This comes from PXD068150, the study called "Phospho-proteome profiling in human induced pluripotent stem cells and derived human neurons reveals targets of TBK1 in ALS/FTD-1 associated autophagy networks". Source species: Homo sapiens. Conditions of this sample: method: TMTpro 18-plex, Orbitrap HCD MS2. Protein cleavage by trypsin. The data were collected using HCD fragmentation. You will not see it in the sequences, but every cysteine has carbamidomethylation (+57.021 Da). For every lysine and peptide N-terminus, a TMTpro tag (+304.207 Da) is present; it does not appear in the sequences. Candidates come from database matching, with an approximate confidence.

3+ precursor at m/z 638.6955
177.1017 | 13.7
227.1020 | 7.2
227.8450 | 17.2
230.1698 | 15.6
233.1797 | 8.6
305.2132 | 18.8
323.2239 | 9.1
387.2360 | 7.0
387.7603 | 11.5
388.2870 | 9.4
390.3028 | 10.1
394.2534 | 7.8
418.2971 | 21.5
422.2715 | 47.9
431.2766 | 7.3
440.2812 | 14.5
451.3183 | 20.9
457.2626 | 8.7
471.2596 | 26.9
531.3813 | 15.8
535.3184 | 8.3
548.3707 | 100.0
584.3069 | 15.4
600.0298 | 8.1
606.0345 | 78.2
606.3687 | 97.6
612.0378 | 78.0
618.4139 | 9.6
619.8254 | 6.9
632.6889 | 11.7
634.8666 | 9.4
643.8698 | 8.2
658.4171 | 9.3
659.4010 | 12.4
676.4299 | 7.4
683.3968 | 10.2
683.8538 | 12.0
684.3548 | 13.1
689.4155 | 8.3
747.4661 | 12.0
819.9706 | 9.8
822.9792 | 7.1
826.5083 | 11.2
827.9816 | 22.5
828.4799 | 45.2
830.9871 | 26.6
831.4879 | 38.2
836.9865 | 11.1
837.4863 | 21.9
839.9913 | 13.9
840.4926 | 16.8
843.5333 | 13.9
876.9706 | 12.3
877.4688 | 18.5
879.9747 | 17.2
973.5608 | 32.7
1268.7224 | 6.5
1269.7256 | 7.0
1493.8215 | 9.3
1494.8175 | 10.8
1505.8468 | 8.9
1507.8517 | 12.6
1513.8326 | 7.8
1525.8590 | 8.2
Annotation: 451.3183 [y1], 548.3707 [y2], 676.4299 [y3], 747.4661 [y4], 973.5608 [y6], 418.2971 [b1], 531.3813 [b2], 618.4139 [b3], 387.7603 [b4++], 471.2596 [b5++], 584.3069 [b7++], 619.8254 [b8++], 683.8538 [b9++], 658.4171 [y3-H2O], 659.4010 [y3-NH3], 843.5333 [b5-H3PO4], 422.2715 [b5-H3PO4++], 535.3184 [b7-H3PO4++], 1268.7224 [b9-H3PO4], 634.8666 [b9-H3PO4++], 683.3968 [b10-H3PO4++], 390.3028 [a1], 606.0345 [precursor-H3PO4+++], 632.6889 [precursor-H2O+++], 227.1020 [internal PE], 305.2132 [whole tag], 606.3687 [precursor-H3PO4+++ isotope], 684.3548 [b9++ isotope], 1269.7256 [b9-H3PO4 isotope]
Peptide call: LLSRS(+79.97)PEAQPK
Probability correct: 0.99
Formula: C69[13C]14H143N18[15N]4O26P | Calculated monoisotopic mass: 1913.0633 Da | Precursor mass error: +0.7 ppm | Bonds covered: 9 of 10 | Organism: Homo sapiens | Peptide ends: one end was not made by the enzyme | Order not shown by the fragments: P6-E7